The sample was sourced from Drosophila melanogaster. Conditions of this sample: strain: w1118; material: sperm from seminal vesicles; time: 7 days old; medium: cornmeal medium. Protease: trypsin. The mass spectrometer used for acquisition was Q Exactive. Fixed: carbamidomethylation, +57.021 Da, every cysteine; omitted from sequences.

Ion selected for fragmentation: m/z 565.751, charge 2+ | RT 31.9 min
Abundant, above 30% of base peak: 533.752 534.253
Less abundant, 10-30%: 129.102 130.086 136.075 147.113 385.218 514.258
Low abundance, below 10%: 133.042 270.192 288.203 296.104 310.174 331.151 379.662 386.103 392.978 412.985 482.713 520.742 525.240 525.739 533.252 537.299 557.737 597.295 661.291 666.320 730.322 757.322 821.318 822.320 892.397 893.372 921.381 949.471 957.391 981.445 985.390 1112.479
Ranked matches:
1. RLDEM(ox)CYK - 99%
PTMs: oxidation on M5; Elemental formula: C46H75N13O16S2; Theoretical neutral mass: 1129.4896 Da; Intensity explained: 48%; Bond coverage: 6 of 7; Precursor neutral mass: 1129.487 Da; Order not shown by the fragments: R1-L2
Peak identities:
mz,ion
147.11,y1
310.17,y2
270.19,b2
385.22,b3
514.26,b4
661.29,b5
331.15,b5(2+)
821.32,b6
129.10,y1-H2O
130.09,y1-NH3
597.30,b5-CH4SO
757.32,b6-CH4SO
533.75,p-CH4SO(2+)
133.04,immonium C(cam)
136.08,immonium Y